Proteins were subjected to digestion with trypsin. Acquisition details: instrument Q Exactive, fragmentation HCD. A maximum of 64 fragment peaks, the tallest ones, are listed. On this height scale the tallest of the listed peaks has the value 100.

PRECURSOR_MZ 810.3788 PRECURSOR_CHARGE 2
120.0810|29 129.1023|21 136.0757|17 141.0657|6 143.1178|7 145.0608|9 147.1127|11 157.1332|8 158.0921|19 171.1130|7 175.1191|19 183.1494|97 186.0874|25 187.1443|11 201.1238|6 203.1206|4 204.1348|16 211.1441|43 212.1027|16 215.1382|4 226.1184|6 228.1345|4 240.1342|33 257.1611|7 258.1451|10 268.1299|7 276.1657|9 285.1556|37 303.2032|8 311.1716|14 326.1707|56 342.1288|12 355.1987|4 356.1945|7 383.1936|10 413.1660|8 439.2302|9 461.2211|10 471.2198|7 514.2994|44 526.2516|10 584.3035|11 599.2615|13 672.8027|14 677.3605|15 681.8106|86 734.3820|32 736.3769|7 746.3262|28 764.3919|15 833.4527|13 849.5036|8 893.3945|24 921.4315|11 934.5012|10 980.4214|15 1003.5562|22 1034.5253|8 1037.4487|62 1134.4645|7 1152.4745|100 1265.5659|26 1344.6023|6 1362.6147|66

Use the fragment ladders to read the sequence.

The precursor at m/z 810.3788 with charge 2+ has a neutral mass of 1618.743 Da.

y ions in order from the C-terminus, measured from water plus a proton (19.018):
y1 175.1191: +156.1013 = R
y2 276.1657: +101.0466 = T
y3 439.2302: +163.0645 = Y
y4 599.2615: +160.0313 = C(+57.02)
y5 746.3262: +147.0647 = F
y6 893.3945: +147.0683 = F
y7 980.4214: +87.0269 = S
y8 1037.4487: +57.0273 = G
y9 1152.4745: +115.0258 = D
y10 1265.5659: +113.0914 = L/I
y11 1362.6147: +97.0488 = P
Gap from the last y ion to MH+: 257.14 = tentatively A + W, or E + K, or R + T, order unknown

With a proton (1.007) as the starting point, the b ladder from the N-terminus reads:
b 145.0608: +144.0535 = tentatively G + S, order unknown
b 258.1451: +113.0843 = L/I
b 355.1987: +97.0536 = P
b 1344.6023: +989.4036 = residues left unassigned
MH+ less water exceeds the last b ion by 257.14, corresponding to tentatively E + K, or R + T, order unknown

So far the sequence reads {144.0535}LPLDGSFFC[Carbamidomethyl]YTR, with masses in place of the unread parts. Read L as L or I.

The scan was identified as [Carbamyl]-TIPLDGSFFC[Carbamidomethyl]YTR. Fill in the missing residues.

144.0535: [Carbamyl]-T, 144.053 by calculation
Its calculated mass is 1618.745 Da, and the precursor gives 1618.743.

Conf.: 85%
Peak identities: 120.0810 is Imm-F, 136.0757 is Imm-Y, 145.0608 is b1, 158.0921 is y1-17, 175.1191 is y1, 183.1494 is internal IP-28, 211.1441 is internal IP, 240.1342 is b2-18, 258.1451 is b2, 276.1657 is y2, 326.1707 is internal PLD, 355.1987 is b3, 383.1936 is internal PLDG, 439.2302 is y3, 599.2615 is y4, 672.8027 is y11-18^2, 681.8106 is y11^2, 746.3262 is y5, 893.3945 is y6, 980.4214 is y7, 1037.4487 is y8, 1134.4645 is y9-18, 1152.4745 is y9, 1265.5659 is y10, 1344.6023 is b11, 1362.6147 is y11